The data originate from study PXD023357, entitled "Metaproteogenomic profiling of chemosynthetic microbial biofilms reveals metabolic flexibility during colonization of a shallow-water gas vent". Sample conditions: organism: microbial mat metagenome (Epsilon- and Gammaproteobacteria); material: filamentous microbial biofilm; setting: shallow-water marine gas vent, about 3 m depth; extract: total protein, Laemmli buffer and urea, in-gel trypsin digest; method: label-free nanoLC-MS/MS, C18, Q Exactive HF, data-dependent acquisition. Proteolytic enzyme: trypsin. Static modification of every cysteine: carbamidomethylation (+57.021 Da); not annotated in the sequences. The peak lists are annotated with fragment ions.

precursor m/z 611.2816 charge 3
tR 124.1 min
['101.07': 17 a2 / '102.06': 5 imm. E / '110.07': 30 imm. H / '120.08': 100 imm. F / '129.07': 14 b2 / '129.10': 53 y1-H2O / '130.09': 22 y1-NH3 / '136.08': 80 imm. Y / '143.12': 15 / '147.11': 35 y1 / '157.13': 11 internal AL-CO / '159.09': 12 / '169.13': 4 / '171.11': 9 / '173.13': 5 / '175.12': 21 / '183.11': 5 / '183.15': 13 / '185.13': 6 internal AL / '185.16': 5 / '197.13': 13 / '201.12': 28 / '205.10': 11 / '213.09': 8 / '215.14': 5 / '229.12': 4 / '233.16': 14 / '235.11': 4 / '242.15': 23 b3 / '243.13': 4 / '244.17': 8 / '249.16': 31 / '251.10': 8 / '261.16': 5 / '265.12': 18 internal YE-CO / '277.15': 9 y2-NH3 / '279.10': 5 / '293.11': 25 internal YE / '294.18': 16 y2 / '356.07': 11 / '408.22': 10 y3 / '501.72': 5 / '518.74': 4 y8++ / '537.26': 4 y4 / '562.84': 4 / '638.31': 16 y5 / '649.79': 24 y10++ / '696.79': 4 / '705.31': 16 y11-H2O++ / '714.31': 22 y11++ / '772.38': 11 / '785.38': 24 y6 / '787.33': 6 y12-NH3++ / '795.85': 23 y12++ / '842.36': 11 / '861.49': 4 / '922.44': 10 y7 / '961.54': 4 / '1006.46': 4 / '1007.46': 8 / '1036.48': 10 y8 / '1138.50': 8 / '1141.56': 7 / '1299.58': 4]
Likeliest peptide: GALYEFDNHFTENFK
Probability: 0.99
PTMs: none
Mass error: +0.9 ppm
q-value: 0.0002
Residues the ladder does not order: G1-A2, F6-D7